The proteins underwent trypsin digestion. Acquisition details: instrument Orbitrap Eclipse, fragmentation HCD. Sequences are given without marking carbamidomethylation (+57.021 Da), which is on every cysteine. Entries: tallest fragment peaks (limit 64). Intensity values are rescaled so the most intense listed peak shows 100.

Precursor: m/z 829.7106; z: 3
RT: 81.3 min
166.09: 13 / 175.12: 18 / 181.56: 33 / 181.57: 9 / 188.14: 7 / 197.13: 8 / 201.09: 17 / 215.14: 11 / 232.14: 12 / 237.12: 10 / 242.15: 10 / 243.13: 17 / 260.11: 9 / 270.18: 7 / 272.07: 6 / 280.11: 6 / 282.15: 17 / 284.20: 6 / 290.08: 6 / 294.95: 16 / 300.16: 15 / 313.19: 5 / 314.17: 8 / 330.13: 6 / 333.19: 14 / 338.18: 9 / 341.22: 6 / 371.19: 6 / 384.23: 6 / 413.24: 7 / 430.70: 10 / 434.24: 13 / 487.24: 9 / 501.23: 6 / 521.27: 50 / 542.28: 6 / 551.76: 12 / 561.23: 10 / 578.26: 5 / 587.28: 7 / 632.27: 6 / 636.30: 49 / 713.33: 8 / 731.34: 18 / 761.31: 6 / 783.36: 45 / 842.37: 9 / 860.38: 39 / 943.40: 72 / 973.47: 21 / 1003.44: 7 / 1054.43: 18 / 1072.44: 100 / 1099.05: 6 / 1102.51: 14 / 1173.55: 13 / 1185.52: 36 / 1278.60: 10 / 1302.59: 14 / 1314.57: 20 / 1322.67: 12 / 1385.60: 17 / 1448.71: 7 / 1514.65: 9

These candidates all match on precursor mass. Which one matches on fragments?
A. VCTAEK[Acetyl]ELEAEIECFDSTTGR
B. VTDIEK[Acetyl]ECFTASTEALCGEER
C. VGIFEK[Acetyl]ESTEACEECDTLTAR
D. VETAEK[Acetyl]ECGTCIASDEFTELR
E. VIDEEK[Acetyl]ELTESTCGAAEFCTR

A

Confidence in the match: high, 99%
Fragment ions: 175.12 (y1), 201.09 (int(AE)), 215.14 (int(EL-CO)), 232.14 (y2), 243.13 (int(EL)), 260.11 (b2), 272.07 (int(EC-H2O)), 282.15 (int(EK[Acetyl]-H2O)), 290.08 (int(EC)), 300.16 (int(EK[Acetyl])), 314.17 (int(LEA)), 330.13 (int(EAE)), 333.19 (y3), 371.19 (int(AEK[Acetyl])), 413.24 (int(K[Acetyl]EL)), 430.70 (b7(2+)), 434.24 (y4), 487.24 (b8(2+)), 521.27 (y5), 542.28 (int(EK[Acetyl]EL)), 551.76 (b9(2+)), 561.23 (b5), 587.28 (b10(2+)), 636.30 (y6), 713.33 (b6-H2O), 731.34 (b6), 783.36 (y7), 842.37 (b7-H2O), 860.38 (b7), 943.40 (y8), 973.47 (b8), 1054.43 (y9-H2O), 1072.44 (y9), 1102.51 (b9), 1173.55 (b10), 1185.52 (y10), 1302.59 (b11), 1314.57 (y11), 1385.60 (y12), 1514.65 (y13)